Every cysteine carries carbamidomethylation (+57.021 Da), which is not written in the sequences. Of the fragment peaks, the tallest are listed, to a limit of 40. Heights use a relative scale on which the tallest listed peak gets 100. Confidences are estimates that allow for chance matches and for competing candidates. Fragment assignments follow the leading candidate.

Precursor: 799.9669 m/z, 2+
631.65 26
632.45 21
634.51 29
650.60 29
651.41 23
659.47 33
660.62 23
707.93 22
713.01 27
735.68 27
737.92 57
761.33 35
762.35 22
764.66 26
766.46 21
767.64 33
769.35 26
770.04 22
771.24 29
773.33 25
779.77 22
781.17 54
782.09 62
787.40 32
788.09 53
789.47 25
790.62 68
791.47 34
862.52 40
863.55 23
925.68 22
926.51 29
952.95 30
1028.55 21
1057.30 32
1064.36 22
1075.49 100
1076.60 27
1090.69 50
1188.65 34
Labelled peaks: y6 = 761.33; y9 +GEQ = 1075.49; y10 +L = 1188.65; y12++ +LL = 707.93; precursor-H2O++ = 790.62; y9 isotope = 1076.60
Call: IALLLGEQFQKPNK (90%)
Mods: none | Theoretical neutral mass: 1597.9192 Da | Error: +0.0 ppm | Matched intensity: 21% | Cleavages seen: 4 of 13 | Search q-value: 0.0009 | Precursor neutral mass: 1597.919 Da | Residues the ladder does not order: I1-A2, G6-Q8, F9-K14

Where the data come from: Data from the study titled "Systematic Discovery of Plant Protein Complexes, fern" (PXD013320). The sample comes from Ceratopteris richardii. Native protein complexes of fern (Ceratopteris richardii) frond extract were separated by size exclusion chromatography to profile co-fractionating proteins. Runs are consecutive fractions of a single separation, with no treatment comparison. Recorded for this sample: run type: fraction series; material: frond extract; extract: native extract, size exclusion chromatography. Digested with trypsin. Instrument used: Orbitrap Fusion. Fragment masses are of low resolution, good to about 0.5 m/z.